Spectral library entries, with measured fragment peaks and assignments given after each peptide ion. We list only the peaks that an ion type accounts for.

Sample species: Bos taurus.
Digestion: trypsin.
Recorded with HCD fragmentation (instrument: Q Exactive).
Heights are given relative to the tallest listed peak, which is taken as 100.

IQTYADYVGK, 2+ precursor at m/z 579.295
147.113: 39 = y1; 187.108: 16 = y2-NH3; 204.134: 33 = y2; 225.124: 27 = b2-NH3; 242.150: 50 = b2;
303.203: 18 = y3; 466.264: 24 = y4; 513.748: 21 = y9-H2O²⁺; 570.293: 13 = precursor-H2O²⁺; 581.294: 15 = y5;
652.331: 23 = y6; 815.393: 29 = y7; 916.443: 100 = y8; 1027.481: 20 = y9-NH3
Match confidence: confident

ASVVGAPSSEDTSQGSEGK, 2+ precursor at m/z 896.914
157.098: 2 = int(VG); 171.149: 2 = int(VV-CO); 199.144: 2 = int(VV); 204.135: 3 = y2; 228.134: 4 = int(VGA);
240.134: 31 = b3-H2O; 258.145: 15 = b3; 315.166: 4 = y3-H2O; 325.187: 10 = int(VGAP); 327.203: 2 = int(VVGA);
329.220: 6 = a4; 357.214: 5 = b4; 396.225: 28 = b5-H2O; 414.236: 5 = b5; 420.210: 2 = y4;
457.277: 5 = a6; 467.262: 16 = b6-H2O; 477.231: 6 = y5; 485.274: 6 = b6; 516.193: 2 = int(PSSED);
605.291: 3 = y6; 645.776: 3 = y13-H2O²⁺; 654.782: 27 = y13²⁺; 690.301: 4 = y14²⁺; 692.318: 5 = y7;
718.811: 2 = y15²⁺; 768.340: 5 = y16²⁺; 793.370: 7 = y8; 908.395: 5 = y9; 1037.443: 4 = y10;
1124.469: 6 = y11; 1211.509: 5 = y12; 1290.553: 5 = y13-H2O; 1291.540: 6 = y13-NH3; 1308.558: 100 = y13;
1379.597: 8 = y14; 1436.617: 31 = y15; 1535.682: 3 = y16
Match confidence: confident

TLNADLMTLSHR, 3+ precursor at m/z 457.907
158.092: 8 = y1-NH3; 175.119: 15 = y1; 187.144: 100 = a2; 197.128: 11 = b2-H2O; 215.139: 18 = b2;
300.154: 8 = int(ADL); 301.114: 20 = int(NAD); 399.210: 24 = y3; 414.197: 13 = int(LNAD); 512.294: 18 = y4;
579.290: 11 = y10²⁺; 613.341: 52 = y5; 744.382: 36 = y6; 857.466: 16 = y7; 972.486: 23 = y8
Match confidence: confident

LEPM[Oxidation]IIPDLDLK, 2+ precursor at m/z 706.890
147.112: 12 = y1; 215.138: 10 = a2; 243.132: 7 = b2; 260.197: 21 = y2; 358.181: 16 = int(PM[Oxidation]I);
471.265: 21 = int(PM[Oxidation]II); 488.306: 9 = y4; 553.823: 13 = y10-CH4SO²⁺; 577.306: 12 = y10-NH3²⁺; 585.825: 100 = y10²⁺;
700.387: 46 = y6; 813.471: 15 = y7; 926.558: 21 = y8; 1153.609: 18 = y10-NH3; 1170.634: 9 = y10
Match confidence: confident

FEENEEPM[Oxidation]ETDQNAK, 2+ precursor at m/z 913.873
218.149: 8 = y2; 241.083: 6 = int(EE-H2O); 244.094: 15 = int(EN); 249.123: 21 = a2; 259.091: 9 = int(EE);
277.118: 28 = b2; 332.192: 7 = y3; 355.125: 14 = int(EEN-H2O); 373.136: 18 = int(EEN); 406.160: 9 = b3;
460.248: 9 = y4; 475.185: 5 = int(PM[Oxidation]ET); 502.180: 7 = int(EENE); 520.203: 8 = b4; 525.230: 8 = y9²⁺;
575.280: 5 = y5; 632.223: 8 = b5-NH3; 649.244: 13 = b5; 676.327: 6 = y6; 761.270: 6 = b6-NH3;
778.292: 10 = b6; 805.360: 6 = y7; 985.461: 34 = y9-CH4SO; 1049.458: 100 = y9; 1114.493: 7 = y10-CH4SO;
1160.489: 8 = y10-H2O; 1178.499: 16 = y10; 1357.590: 6 = y12-CH4SO
Match confidence: confident